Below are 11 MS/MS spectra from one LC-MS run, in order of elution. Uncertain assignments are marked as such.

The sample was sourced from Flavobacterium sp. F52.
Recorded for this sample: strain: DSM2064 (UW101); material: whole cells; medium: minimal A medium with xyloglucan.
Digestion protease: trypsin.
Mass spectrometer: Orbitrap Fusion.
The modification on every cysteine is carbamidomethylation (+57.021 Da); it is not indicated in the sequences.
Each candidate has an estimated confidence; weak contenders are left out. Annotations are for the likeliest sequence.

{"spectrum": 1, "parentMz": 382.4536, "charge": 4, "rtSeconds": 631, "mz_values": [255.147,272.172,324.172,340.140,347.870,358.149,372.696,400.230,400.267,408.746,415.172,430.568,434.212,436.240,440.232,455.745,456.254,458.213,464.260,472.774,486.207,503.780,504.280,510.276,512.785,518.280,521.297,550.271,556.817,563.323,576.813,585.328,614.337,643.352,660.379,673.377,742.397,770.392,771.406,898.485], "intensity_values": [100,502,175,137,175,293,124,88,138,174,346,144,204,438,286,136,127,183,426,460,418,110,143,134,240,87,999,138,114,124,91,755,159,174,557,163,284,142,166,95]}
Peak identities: 272.172 is y2 +PR; 400.267 is y3 +K; 563.323 is y4 +Y; 660.379 is y5 +P; 408.746 is y6++ +R; 472.774 is y7++ +Q; 521.297 is y8++ +P; 347.870 is y8+++; 556.817 is y9++ +A; 585.328 is y10++ +G; 436.240 is y11+++ +H; 358.149 is b3 +GYH; 415.172 is b4 +G; 486.207 is b5 +A; 434.212 is b8++ +PQR; 255.147 is y2-NH3; 643.352 is y5-NH3; 400.230 is y6-NH3++; 464.260 is y7-NH3++; 512.785 is y8-NH3++; 576.813 is y10-NH3++; 340.140 is b3-H2O; 458.213 is a5
Sequence: GYHGAPQRPYKPR
Confidence: probable, 90%
Calculated mass: 1525.7902 Da; Precursor error: -3.2 ppm; Bonds covered: 10 of 12; Observed mass: 1525.785 Da; Order not fixed by the main ion series: G1-Y2, P12-R13

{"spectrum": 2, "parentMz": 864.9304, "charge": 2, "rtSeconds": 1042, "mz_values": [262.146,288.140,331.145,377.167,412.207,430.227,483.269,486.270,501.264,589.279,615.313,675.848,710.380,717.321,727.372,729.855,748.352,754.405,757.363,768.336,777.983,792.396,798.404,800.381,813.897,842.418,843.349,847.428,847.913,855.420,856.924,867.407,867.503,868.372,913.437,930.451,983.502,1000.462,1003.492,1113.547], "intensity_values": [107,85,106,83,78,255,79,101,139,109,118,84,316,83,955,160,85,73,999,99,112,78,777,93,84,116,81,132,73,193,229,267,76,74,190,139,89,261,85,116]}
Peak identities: no ion series assigned
Sequence: none found
Observed mass: 1727.846 Da
Some peaks fit a peptide that may have been co-isolated: TIGGTANLSDAPPRDDK (2+, m/z 864.43): 377.167 is y3; 430.227 is b5; 501.264 is b6; 615.313 is b7; 727.372 is y6; 913.437 is y8; 930.451 is b10; 1113.547 is y10

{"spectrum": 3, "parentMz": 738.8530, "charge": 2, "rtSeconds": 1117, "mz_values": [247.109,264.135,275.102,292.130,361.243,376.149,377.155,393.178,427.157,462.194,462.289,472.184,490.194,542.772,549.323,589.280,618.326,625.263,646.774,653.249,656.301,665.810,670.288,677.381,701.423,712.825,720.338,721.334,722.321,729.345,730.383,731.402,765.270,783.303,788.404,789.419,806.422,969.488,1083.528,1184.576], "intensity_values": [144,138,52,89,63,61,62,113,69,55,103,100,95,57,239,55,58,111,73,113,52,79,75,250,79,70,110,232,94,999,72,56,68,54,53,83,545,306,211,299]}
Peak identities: 361.243 is y3 +LTK; 462.289 is y4 +T; 549.323 is y5 +S; 677.381 is y6 +Q; 806.422 is y7 +E; 969.488 is y8 +Y; 1083.528 is y9 +N; 1184.576 is y10 +T; 292.130 is b2 +QY; 393.178 is b3 +T; 670.288 is b5 +NY; 788.404 is y7-H2O; 665.810 is y11-NH3++; 275.102 is b2-NH3; 376.149 is b3-NH3; 490.194 is b4-NH3; 653.249 is b5-NH3; 264.135 is a2; 729.345 is precursor-H2O++
Sequence: QYTNYEQSTLTK with an M+1 precursor
Confidence: probable, 90%
Calculated mass: 1474.6940 Da; Bonds covered: 8 of 11; Observed mass: 1475.691 Da (M+1 peak); Order not fixed by the main ion series: Q1-Y2, L10-K12

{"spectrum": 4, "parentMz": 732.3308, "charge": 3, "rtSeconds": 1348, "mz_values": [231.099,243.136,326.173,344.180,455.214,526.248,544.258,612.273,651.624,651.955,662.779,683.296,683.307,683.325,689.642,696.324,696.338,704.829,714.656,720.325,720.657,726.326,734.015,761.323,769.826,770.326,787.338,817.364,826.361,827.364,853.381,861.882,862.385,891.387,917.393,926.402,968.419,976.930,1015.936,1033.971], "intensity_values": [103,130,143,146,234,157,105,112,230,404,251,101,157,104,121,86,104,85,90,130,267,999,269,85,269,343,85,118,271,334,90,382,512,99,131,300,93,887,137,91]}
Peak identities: no ion series assigned
Sequence: unidentified
Observed mass: 2193.971 Da

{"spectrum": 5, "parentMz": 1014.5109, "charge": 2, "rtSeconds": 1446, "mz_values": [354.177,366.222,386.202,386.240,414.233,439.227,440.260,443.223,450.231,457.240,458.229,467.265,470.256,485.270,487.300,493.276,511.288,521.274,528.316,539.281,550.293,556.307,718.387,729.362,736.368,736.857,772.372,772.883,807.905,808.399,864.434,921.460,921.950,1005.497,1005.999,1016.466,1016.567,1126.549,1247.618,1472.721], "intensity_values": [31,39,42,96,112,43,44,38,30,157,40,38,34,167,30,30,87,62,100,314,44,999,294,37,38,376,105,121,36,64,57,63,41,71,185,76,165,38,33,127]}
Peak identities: no ion series assigned
Sequence: none found
Observed mass: 2027.007 Da
Some peaks fit a peptide that may have been co-isolated: VSNIAAPQTGGQGQPAGGAFAK (2+, m/z 1014.02): 414.233 is b4; 485.270 is b5; 493.276 is y5; 556.307 is b6; 718.387 is y8

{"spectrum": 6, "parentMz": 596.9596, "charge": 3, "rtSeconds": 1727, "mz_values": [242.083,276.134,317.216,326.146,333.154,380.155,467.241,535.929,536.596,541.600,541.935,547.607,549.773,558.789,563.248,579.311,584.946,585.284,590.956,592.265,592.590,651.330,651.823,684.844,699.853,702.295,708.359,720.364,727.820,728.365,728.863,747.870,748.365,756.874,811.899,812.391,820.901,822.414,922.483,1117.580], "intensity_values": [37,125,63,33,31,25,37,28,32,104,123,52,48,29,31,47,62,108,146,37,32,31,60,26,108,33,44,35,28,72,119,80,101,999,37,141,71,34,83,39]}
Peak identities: 748.365 is y6; 812.391 is b7; 585.284 is b11++; 590.956 is precursor-H2O+++
Sequence: FSNKATYSAAQFSNPR
Confidence: possible, 45%
Observed mass: 1787.857 Da

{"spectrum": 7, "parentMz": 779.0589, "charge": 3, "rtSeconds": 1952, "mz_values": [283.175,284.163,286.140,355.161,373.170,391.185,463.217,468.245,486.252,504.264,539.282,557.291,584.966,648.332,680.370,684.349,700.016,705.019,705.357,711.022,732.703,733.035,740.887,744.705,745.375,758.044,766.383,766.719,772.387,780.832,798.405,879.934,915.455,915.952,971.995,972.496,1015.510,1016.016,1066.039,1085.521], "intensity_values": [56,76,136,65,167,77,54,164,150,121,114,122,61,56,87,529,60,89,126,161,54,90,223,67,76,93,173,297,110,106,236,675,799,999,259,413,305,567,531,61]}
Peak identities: no ion series assigned
Sequence: no peptide assigned
Observed mass: 2334.155 Da

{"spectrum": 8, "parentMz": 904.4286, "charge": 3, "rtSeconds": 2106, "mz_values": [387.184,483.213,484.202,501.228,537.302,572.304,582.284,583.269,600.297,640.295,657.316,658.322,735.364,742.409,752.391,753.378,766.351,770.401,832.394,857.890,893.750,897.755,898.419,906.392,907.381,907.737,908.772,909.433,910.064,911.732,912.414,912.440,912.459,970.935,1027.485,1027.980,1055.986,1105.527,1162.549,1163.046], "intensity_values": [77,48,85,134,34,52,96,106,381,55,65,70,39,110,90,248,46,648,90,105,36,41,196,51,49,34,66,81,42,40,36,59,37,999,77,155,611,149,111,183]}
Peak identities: 912.440 is y9; 857.890 is y17++; 970.935 is y19++ +PE; 1027.485 is y20++ +L; 1055.986 is y21++ +G; 1105.527 is y22++ +V; 1162.549 is y23++ +N; 387.184 is b4; 501.228 is b5 +N; 600.297 is b6 +V; 657.316 is b7 +G; 770.401 is b8 +L; 483.213 is b5-H2O; 484.202 is b5-NH3; 582.284 is b6-H2O; 583.269 is b6-NH3; 640.295 is b7-NH3; 752.391 is b8-H2O; 753.378 is b8-NH3; 572.304 is a6; 742.409 is a8; 898.419 is precursor-NH3+++; 658.322 is b7 isotope; 1027.980 is y20++ isotope; 1163.046 is y23++ isotope
Sequence: TDGLNVGLPEGQMGNSEVGHMNLGAGR with an M+1 precursor
Confidence: probable, 90%
Calculated mass: 2709.2599 Da; Bonds covered: 7 of 26; Observed mass: 2710.264 Da (M+1 peak); Order not fixed by the main ion series: T1-L4, P9-E10, G11-V18, G19-R27

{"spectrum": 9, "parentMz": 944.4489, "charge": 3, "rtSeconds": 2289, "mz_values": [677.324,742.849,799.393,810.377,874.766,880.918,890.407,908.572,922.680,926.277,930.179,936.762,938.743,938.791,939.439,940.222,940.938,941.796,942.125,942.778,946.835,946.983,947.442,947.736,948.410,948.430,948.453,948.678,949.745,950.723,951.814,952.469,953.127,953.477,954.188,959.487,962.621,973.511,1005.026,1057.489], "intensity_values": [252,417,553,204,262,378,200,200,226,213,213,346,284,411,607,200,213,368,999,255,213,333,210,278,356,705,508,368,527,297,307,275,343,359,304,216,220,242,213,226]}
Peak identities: no ion series assigned
Sequence: none found
Observed mass: 2830.325 Da

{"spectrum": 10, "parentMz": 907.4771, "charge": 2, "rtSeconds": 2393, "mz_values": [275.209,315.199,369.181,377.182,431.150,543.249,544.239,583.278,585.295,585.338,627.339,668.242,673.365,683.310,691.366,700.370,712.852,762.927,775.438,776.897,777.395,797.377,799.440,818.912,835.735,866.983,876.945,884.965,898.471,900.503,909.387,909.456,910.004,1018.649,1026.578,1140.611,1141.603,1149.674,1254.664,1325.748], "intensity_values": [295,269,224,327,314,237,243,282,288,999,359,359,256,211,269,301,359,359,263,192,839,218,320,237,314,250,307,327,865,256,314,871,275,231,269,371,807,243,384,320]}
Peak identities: no ion series assigned
Sequence: no confident match
Observed mass: 1812.940 Da
Some peaks fit a peptide that may have been co-isolated: FLNNALNLNVDFYKK (2+, m/z 906.98): 275.209 is y2; 585.338 is y4; 673.365 is b6; 700.370 is y5; 799.440 is y6; 1140.611 is y9

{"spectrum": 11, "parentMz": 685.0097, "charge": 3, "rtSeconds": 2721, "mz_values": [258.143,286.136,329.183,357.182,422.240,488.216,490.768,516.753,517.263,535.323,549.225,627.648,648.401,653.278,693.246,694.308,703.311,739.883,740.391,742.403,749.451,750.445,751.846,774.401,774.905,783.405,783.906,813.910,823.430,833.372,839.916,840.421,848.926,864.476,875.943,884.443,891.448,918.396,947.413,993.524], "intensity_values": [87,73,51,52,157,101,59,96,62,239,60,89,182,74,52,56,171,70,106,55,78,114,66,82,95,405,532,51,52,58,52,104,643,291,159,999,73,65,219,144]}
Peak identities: no ion series assigned
Sequence: none found
Observed mass: 2052.007 Da